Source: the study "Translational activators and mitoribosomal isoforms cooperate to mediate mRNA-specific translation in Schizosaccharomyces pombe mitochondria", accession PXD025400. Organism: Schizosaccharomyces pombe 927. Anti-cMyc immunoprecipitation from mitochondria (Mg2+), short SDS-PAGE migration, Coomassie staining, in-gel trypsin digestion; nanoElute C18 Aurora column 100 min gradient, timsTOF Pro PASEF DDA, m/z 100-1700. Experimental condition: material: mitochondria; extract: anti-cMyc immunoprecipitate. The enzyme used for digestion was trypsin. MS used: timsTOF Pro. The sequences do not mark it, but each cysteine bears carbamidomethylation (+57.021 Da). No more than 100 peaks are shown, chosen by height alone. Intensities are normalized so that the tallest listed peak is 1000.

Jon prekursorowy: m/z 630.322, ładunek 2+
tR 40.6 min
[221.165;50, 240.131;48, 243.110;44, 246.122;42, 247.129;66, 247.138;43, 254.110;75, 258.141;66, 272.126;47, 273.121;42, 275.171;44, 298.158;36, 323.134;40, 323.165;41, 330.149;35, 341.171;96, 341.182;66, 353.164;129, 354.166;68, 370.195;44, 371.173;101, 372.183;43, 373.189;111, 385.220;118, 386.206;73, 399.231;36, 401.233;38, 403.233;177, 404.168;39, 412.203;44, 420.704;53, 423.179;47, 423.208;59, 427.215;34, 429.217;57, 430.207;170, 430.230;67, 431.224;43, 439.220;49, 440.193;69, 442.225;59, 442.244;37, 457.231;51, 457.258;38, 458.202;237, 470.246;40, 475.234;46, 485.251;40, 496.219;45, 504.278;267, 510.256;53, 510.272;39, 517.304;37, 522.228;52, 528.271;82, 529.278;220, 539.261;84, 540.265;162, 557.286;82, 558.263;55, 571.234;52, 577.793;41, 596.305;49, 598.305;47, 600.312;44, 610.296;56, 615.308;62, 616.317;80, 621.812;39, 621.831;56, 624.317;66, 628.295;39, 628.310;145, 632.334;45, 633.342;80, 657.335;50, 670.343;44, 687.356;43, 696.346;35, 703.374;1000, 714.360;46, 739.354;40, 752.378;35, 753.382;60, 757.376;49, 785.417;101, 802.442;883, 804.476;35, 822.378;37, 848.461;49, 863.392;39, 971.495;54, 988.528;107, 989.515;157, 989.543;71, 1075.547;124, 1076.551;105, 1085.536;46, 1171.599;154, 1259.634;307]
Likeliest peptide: SPSWVAQTQQK (prob. 99%)
Formula: C55H86N16O18
Calculated monoisotopic mass: 1258.6306 Da
Share of listed intensity explained: 59%
Cleavages seen: 8 of 10
Protein match: Uncharacterized protein PB8E5.10 (SPAPB8E5.10, Q9C0X5)
Position in protein: 52-62
Organism: Schizosaccharomyces pombe
Precursor neutral mass: 1258.629 Da
Stretches of unproven order: S1-P2, Q10-K11
Peaks accounted for:
b3-H2O	254.11
y2-NH3	258.14
b3	272.13
y2	275.17
int. PSW-H2O	353.16
int. PSW-H2O isotope	354.17
int. PSW	371.17
int. SWV	373.19
y3-H2O	385.22
y3-NH3	386.21
y3	403.23
a4	430.21
b4-H2O	440.19
b4	458.20
int. WVAQ	485.25
y4	504.28
y9-H2O²⁺	529.28
b5-H2O	539.26
y10-H2O²⁺	577.79
a6	600.31
b6-H2O	610.30
y5-NH3	615.31
p-NH3²⁺	621.81
b6	628.31
y5	632.33
y6	703.37
b7-NH3	739.35
y7-NH3	785.42
y7	802.44
y8-NH3	971.50
y8	988.53
y9	1075.55
y9 isotope	1076.55
p	1259.63